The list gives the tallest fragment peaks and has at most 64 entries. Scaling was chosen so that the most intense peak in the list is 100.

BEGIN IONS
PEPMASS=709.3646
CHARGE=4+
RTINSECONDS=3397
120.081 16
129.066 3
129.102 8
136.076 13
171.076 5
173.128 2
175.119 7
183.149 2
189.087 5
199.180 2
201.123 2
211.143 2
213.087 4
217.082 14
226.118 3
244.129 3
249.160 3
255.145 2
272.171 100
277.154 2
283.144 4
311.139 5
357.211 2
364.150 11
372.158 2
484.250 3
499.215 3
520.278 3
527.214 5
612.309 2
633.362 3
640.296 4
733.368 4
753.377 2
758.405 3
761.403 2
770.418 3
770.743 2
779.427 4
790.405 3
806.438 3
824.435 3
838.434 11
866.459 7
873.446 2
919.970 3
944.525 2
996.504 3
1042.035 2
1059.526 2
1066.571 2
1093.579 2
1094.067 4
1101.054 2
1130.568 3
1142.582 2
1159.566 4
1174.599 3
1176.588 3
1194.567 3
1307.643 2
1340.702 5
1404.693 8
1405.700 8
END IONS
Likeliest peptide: TDFYILDKYPLAVRPFYTM(+15.99)PDPR
Conf.: 99%
Modifications: oxidation on M19
Molecular formula: C134H196N30O36S
Theoretical neutral mass: 2833.4149 Da
Error: +5.1 ppm
Intensity explained: 73%
Cleavages seen: 12 of 22
From protein: Aspartate--tRNA ligase, cytoplasmic (DARS1, P14868)
Location: 386-408
Taxon: Homo sapiens
Measured neutral mass: 2833.429 Da
Residues whose order the peaks leave open: T1-D2, D7-K8, P10-L11, A12-V13, R14-M19, P20-D21
Assignments:
175.119 → y1
272.171 → y2
484.250 → y4
733.368 → y12²⁺
838.434 → y14²⁺
919.970 → y15²⁺
824.435 → y20³⁺
873.446 → y21³⁺
217.082 → b2
364.150 → b3
527.214 → b4
640.296 → b5
753.377 → b6
996.504 → b8
1159.566 → b9
770.418 → b13²⁺
255.145 → y2-NH3
806.438 → y14-CH4SO²⁺
761.403 → b13-H2O²⁺
1093.579 → b18-H2O²⁺
1094.067 → b18-NH3²⁺
189.087 → a2
499.215 → a4
183.149 → int(PL-CO)
211.143 → int(PL)
213.087 → int(PD)
244.129 → int(DK)
249.160 → int(YI-CO)
277.154 → int(YI)
283.144 → int(FY-CO)
311.139 → int(FY)
357.211 → int(LDK)
520.278 → int(LDKY)
120.081 → immonium F
136.076 → immonium Y

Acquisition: Species: Homo sapiens. Frag. method: HCD.